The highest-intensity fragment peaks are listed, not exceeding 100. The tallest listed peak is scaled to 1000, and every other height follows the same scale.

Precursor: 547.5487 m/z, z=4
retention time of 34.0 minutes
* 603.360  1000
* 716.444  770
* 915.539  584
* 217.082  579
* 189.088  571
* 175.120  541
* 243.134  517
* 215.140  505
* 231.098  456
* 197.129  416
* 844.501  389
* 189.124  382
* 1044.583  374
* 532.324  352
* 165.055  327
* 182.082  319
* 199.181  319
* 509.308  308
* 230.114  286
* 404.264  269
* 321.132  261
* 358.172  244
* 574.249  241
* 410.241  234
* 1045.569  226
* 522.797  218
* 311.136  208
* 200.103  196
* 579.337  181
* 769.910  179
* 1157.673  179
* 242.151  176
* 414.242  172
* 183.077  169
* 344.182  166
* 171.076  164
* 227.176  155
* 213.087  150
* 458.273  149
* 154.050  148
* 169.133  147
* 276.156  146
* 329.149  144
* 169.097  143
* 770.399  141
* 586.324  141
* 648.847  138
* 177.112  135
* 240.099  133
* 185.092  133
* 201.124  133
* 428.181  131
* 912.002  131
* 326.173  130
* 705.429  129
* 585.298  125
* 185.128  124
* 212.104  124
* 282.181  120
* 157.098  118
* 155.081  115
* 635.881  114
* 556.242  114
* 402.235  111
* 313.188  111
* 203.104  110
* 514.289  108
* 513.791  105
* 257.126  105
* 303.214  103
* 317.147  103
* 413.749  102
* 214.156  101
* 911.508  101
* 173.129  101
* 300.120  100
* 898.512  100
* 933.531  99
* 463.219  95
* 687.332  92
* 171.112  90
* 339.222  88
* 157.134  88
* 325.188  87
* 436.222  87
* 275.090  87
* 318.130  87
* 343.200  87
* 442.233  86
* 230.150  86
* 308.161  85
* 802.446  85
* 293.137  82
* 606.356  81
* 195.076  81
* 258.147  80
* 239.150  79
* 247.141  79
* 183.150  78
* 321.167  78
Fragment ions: 603.36: y5+, 716.44: y6+, 915.54: y8+, 217.08: b2+, 189.09: a2+, 175.12: y1+, 243.13: int EL, 215.14: int LT, 231.10: int ET, 197.13: int LT-H2O, 844.50: y7+, 1044.58: y9+, 532.32: y4+, 199.18: int LL-CO, 230.11: int TQ, 404.26: y3+, 358.17: int TQQ, 574.25: b5+, 522.80: y9++, 311.14: int EAQ-H2O, 200.10: int AQ, 579.34: y10++, 1157.67: y10+, 242.15: int QL, 414.24: y7-NH3++, 344.18: int LTE, 227.18: int LL, 213.09: int ET-H2O, 458.27: y8++, 329.15: int EAQ, 586.32: y5-NH3+, 428.18: b4-H2O+, 326.17: int LTE-H2O, 185.13: int LA, 212.10: int TQ-H2O, 635.88: y11++, 556.24: b5-H2O+, 313.19: int AQL, 203.10: int ET-CO, 514.29: y9-NH3++, 513.79: y9-H2O++, 257.13: int QQ, 303.21: y2+, 413.75: y7-H2O++, 214.16: int QL-CO, 300.12: b3-H2O+, 898.51: y8-NH3+, 687.33: b6+, 157.13: int LA-CO, 325.19: int QLT-H2O, 318.13: b3+, 343.20: int QLT, 442.23: int LEAQ, 230.15: int TK, 258.15: y4-NH3++
Call: SETQQLTELLEAQLAQTKR (0.99)
Modified residues: none; Chemical formula: C92H159N27O34; Theoretical neutral mass: 2186.1543 Da; Precursor mass error: +5.2 ppm; Explained intensity: 67%; Cleavages seen: 15 of 18; Species: Nitrospira moscoviensis; Precursor neutral mass: 2186.166 Da

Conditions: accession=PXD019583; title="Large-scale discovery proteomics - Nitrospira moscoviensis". organism=Nitrospira moscoviensis. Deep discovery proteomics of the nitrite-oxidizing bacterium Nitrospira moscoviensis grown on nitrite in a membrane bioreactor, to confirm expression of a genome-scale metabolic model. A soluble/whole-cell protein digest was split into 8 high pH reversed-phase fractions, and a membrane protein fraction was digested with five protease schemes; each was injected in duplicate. Cleaved with trypsin. Measurements were performed with Q Exactive as the instrument.